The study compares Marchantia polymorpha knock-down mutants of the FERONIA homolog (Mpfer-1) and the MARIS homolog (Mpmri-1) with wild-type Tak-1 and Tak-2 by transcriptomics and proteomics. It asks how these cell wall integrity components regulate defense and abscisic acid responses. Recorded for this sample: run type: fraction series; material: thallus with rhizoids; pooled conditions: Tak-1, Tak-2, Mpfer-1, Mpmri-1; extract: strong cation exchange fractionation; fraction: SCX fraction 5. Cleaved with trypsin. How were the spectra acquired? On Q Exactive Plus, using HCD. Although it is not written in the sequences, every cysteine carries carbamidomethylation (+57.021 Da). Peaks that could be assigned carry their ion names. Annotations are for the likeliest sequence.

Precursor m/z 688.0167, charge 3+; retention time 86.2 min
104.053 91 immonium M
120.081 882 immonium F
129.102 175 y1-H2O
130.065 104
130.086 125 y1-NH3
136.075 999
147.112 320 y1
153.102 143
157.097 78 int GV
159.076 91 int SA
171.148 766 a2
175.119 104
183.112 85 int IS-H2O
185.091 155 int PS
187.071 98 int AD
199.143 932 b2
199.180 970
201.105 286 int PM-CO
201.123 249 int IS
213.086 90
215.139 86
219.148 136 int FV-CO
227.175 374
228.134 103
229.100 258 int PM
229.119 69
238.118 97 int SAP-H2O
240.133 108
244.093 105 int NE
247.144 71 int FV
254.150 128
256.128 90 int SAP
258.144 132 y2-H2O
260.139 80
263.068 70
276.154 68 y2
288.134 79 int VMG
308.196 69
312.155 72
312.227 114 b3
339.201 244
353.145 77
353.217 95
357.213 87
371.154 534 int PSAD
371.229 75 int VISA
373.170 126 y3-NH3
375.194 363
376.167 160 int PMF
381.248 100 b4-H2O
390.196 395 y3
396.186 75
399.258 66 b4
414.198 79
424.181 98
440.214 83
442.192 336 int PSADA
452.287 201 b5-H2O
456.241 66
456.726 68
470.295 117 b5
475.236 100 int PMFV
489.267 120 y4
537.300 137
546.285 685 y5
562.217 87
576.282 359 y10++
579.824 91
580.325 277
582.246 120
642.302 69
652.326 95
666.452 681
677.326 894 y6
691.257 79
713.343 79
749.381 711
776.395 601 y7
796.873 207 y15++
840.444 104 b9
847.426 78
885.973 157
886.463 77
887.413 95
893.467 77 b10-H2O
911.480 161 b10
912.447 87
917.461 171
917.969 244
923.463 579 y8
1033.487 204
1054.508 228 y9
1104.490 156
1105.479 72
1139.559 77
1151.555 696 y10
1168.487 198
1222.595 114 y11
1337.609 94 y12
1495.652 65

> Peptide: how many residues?
Length: 20 residues.

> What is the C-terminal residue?
K = lysine.

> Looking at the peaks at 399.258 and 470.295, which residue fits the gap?
A gap of 71.037 fits alanine (A), residue mass 71.037.

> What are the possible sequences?
VVISAPSADAPMFVMGVNEK
Assignment confidence: confident